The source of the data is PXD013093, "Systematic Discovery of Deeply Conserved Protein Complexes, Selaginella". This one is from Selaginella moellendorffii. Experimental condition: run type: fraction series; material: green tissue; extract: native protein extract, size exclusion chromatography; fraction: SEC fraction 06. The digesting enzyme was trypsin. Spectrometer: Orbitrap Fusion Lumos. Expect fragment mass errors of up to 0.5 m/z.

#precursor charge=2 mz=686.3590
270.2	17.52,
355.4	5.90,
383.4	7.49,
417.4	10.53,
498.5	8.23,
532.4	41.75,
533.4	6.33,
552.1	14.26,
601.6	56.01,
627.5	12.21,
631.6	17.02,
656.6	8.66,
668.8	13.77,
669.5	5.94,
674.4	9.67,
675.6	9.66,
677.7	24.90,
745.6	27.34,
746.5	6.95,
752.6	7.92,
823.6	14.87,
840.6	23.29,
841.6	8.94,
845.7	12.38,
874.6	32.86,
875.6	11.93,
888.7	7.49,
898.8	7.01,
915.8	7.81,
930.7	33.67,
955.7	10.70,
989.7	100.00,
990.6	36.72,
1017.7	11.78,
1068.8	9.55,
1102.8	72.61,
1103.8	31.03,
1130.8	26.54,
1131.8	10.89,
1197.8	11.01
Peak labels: 989.7 (y8) | 1102.8 (y9) | 601.6 (y10++) | 532.4 (y4) | 990.6 (y8 isotope) | 874.6 (y7) | 1103.8 (y9 isotope) | 745.6 (y6) | 677.7 (prec-H2O++) | 840.6 (b8) | 270.2 (b3) | 631.6 (y5) | 823.6 (b8-NH3) | 552.1 (y9++) | 627.5 (b6) | 875.6 (y7 isotope) | 1197.8 (b11) | 955.7 (b9) | 417.4 (y3) | 1068.8 (b10) | 841.6 (b8 isotope) | 498.5 (b5) | 383.4 (b4) | 746.5 (y6 isotope) | 533.4 (y4 isotope) | 355.4 (a4)
Proposed peptide: GLVLDENVDLER
Certainty: secure, 99%
Could also be: n/a
Modifications: none; Error: -0.5 ppm; Share of listed intensity explained: 78%; Backbone bonds with an ion: 10 of 11; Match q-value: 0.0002; Order not shown by the fragments: G1-L2